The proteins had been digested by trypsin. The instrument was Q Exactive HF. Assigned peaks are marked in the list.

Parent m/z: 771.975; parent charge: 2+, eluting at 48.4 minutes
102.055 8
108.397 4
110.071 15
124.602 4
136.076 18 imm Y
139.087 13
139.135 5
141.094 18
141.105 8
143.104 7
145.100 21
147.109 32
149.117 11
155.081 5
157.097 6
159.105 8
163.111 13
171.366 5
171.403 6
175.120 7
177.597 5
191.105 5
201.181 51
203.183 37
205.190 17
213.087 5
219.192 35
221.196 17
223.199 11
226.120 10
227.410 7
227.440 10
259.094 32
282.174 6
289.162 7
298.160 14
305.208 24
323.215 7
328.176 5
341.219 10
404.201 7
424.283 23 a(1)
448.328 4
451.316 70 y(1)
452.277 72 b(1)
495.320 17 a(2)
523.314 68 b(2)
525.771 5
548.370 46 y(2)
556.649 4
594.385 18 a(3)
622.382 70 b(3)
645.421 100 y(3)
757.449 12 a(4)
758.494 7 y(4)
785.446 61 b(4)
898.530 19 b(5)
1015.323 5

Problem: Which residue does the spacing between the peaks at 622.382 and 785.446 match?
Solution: For a gap of 163.064, the match is tyrosine (Y), with residue mass 163.063.

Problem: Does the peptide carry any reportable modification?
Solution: Yes, the peptide has an iTRAQ 8-plex tag on the N-terminus and an iTRAQ 8-plex tag on K8.

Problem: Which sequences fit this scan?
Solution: [iTRAQ8plex]-FAVYLPPK[iTRAQ8plex]
Est. probability: 99%